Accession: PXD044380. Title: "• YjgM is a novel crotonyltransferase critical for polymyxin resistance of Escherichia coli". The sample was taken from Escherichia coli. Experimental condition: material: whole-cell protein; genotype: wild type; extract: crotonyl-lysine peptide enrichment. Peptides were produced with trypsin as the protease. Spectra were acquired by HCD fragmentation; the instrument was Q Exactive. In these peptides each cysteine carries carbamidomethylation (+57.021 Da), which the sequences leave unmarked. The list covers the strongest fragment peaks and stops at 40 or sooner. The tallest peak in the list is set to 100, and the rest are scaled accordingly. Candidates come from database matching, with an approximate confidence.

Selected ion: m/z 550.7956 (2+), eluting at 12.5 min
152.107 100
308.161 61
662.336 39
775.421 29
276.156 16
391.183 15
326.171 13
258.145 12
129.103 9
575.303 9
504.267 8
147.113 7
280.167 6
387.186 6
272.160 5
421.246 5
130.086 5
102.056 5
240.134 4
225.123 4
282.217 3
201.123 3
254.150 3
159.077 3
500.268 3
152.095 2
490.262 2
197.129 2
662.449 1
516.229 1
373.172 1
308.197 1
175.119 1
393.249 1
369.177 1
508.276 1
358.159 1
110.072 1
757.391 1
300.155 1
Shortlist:
1. EK[+68.0262]ISALDEK (firm, 99%)
Molecular formula: C48H81N11O18
Theoretical neutral mass: 1099.5761 Da
Cleavages seen: 7 of 8
Protein match: Bifunctional chorismate mutase/prephenate dehydratase (pheA, P0A9J9)
Residues: 12-20
Neutral mass: 1099.577 Da
Marked peaks:
152.107 100 unknown
308.161 61 b2-H2O
662.336 39 y6
775.421 29 y7
276.156 16 y2
391.183 15 y3
326.171 13 b2
258.145 12 y2-H2O
129.103 9 y1-H2O
575.303 9 y5
504.267 8 y4
147.113 7 y1
280.167 6 unknown
387.186 6 int. SALD
272.160 5 int. ISA
421.246 5 b3-H2O
130.086 5 y1-NH3
102.056 5 a1
240.134 4 unknown
225.123 4 unknown
282.217 3 unknown
201.123 3 int. IS
254.150 3 int. ISA-H2O
159.077 3 int. SA
500.268 3 unknown
152.095 2 unknown
490.262 2 unknown
197.129 2 unknown
662.449 1 unknown
516.229 1 unknown
373.172 1 y3-H2O
308.197 1 unknown
175.119 1 unknown
393.249 1 unknown
369.177 1 unknown
508.276 1 b4-H2O
358.159 1 int. LDE
110.072 1 unknown
757.391 1 unknown
300.155 1 int. ALD